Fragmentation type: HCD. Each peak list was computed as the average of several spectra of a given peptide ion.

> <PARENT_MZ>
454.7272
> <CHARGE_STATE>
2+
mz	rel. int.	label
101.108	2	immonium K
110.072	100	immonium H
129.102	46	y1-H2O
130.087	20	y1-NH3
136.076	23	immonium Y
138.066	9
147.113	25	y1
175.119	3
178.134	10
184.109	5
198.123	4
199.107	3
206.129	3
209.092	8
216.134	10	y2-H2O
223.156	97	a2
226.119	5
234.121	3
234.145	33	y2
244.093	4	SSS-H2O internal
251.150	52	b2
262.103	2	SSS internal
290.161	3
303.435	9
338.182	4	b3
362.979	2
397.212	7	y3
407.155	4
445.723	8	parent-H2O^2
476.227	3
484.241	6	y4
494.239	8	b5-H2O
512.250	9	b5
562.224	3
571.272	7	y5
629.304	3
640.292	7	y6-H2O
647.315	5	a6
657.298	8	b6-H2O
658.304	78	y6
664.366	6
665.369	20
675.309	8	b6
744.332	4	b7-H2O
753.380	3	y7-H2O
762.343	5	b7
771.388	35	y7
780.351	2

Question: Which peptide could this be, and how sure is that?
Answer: HISSSYSK (almost certain, 99%)

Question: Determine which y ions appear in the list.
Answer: y1, y2, y3, y4, y5, y6 and y7.

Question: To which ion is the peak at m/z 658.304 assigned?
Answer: At m/z 658.304 the ion is y6, which denotes the last 6 residues (SSSYSK), charge 1+.

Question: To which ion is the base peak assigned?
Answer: m/z: 110.072 | Ion: immonium H | Description: the immonium ion of histidine

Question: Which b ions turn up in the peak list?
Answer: b2, b3, b5, b6 and b7.